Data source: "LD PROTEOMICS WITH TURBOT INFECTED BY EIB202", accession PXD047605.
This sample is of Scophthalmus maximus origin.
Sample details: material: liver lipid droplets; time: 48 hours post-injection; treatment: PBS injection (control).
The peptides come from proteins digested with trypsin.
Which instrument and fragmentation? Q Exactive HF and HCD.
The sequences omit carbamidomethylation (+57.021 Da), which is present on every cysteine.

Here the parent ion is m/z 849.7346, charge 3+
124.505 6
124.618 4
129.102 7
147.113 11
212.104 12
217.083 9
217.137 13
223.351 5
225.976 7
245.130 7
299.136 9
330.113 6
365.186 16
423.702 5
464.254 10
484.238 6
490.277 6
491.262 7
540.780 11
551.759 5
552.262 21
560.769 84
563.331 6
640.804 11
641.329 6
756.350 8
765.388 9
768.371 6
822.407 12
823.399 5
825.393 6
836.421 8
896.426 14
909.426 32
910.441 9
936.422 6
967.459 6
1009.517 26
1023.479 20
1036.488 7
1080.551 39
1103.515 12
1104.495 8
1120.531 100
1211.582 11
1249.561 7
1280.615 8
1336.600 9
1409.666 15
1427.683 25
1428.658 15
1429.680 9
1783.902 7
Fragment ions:
  147.113 y1
  365.186 y3
  464.254 y4
  563.331 y5
  765.388 y7
  822.407 y8
  909.426 y9
  1023.479 y10
  1120.531 y11
  560.769 y11++
  1249.561 y12
  1336.600 y13
  245.130 b2
  768.371 b7
  825.393 b8
  896.426 b9
  1009.517 b10
  1080.551 b11
  540.780 b11++
  1211.582 b12
  1427.683 b14
  129.102 y1-H2O
  1103.515 y11-NH3
  551.759 y11-H2O++
  552.262 y11-NH3++
  1280.615 b13-H2O
  640.804 b13-H2O++
  1409.666 b14-H2O
  217.137 a2
  212.104 internal-PN
  217.083 internal-SE
  299.136 internal-PNS
Sequence: LMTGEHVGALAMSEPNSGSDVVSMK (99%)
PTMs: none
Calculated monoisotopic mass: 2546.1815 Da
Intensity explained: 80%
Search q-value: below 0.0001
Protein: Isovaleryl-CoA dehydrogenase, mitochondrial (ivd, A0A2U9CIP8)
Protein positions: 149-173
Species: Scophthalmus maximus
Precursor neutral mass: 2546.182 Da